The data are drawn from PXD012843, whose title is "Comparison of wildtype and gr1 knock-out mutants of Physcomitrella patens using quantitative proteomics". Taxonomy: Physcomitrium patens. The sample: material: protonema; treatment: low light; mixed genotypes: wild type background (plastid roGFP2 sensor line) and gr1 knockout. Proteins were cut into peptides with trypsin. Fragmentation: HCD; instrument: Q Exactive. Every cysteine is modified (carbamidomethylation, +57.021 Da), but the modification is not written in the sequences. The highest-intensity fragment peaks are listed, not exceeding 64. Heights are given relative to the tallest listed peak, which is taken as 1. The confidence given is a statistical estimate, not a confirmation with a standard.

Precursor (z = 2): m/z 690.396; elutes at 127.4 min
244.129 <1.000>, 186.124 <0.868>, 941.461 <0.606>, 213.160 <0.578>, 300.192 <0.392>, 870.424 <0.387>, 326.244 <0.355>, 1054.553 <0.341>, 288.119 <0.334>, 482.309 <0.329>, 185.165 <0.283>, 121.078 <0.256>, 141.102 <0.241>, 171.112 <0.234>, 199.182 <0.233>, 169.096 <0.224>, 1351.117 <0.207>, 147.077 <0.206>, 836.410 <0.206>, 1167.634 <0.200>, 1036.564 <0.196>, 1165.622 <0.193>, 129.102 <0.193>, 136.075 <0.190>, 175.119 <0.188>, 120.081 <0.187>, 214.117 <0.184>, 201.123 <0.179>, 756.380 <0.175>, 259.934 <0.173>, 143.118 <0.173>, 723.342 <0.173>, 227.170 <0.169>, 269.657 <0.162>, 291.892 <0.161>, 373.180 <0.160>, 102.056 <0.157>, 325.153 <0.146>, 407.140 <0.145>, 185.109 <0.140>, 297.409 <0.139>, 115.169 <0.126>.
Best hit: LVIIANNCPPLR, confident
Monoisotopic mass: 1378.7755 Da
Matched intensity: 31%
Bonds covered: 7 of 11
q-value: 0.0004
Neutral mass: 1378.777 Da
Residues whose order the peaks leave open: L1-V2, N7-C8, P9-L11
Peak assignments:
244.129 <1.000> none, 186.124 <0.868> none, 941.461 <0.606> y8, 213.160 <0.578> b2, 300.192 <0.392> none, 870.424 <0.387> y7, 326.244 <0.355> b3, 1054.553 <0.341> y9, 288.119 <0.334> none, 482.309 <0.329> y4, 185.165 <0.283> a2, 121.078 <0.256> none, 141.102 <0.241> none, 171.112 <0.234> none, 199.182 <0.233> none, 169.096 <0.224> none, 1351.117 <0.207> none, 147.077 <0.206> none, 836.410 <0.206> none, 1167.634 <0.200> y10, 1036.564 <0.196> none, 1165.622 <0.193> none, 129.102 <0.193> none, 136.075 <0.190> none, 175.119 <0.188> y1, 120.081 <0.187> none, 214.117 <0.184> none, 201.123 <0.179> none, 756.380 <0.175> y6, 259.934 <0.173> none, 143.118 <0.173> none, 723.342 <0.173> none, 227.170 <0.169> none, 269.657 <0.162> none, 291.892 <0.161> none, 373.180 <0.160> none, 102.056 <0.157> none, 325.153 <0.146> none, 407.140 <0.145> none, 185.109 <0.140> none, 297.409 <0.139> none, 115.169 <0.126> none.